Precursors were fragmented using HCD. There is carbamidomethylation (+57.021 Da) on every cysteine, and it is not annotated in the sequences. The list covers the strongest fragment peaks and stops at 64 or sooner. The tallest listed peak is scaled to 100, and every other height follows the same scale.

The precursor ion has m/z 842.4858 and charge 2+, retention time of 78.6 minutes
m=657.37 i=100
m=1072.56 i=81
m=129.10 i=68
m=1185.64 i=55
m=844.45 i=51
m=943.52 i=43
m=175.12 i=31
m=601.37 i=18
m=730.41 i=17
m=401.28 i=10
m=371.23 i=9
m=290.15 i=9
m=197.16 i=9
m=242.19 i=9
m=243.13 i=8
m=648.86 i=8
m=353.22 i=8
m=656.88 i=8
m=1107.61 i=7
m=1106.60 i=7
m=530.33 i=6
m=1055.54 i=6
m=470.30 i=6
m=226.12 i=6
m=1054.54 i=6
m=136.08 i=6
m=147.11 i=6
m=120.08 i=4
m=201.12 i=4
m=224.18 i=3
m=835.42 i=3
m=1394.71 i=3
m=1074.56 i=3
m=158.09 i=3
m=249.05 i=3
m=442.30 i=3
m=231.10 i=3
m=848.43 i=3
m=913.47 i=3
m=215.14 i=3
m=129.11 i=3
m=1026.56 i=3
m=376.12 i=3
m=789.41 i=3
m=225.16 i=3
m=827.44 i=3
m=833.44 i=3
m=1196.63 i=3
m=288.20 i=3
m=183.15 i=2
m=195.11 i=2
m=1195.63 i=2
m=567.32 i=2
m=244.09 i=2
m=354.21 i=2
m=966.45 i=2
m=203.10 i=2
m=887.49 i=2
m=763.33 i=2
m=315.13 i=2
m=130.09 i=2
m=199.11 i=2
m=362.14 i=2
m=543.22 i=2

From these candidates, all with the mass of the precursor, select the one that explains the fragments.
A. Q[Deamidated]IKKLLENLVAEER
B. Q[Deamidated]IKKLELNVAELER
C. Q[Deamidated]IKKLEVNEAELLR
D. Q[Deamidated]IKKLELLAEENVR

C fits best. Matching the b and y ions to the spectrum gives 6 for A, 7 for B, 13 for C and 8 for D.

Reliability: 99%
What each peak is: 657.37 -> y11++, 1072.56 -> y9, 1185.64 -> y10, 844.45 -> y7, 943.52 -> y8, 175.12 -> y1, 601.37 -> y5, 730.41 -> y6, 401.28 -> y3, 371.23 -> b3, 242.19 -> int IK, 243.13 -> b2, 648.86 -> y11-NH3++, 353.22 -> b3-H2O, 530.33 -> y4, 1055.54 -> y9-NH3, 470.30 -> int KLEV, 1054.54 -> y9-H2O, 158.09 -> y1-NH3, 215.14 -> a2, 129.11 -> Imm-R, 288.20 -> y2, 244.09 -> int NE, 315.13 -> int NEA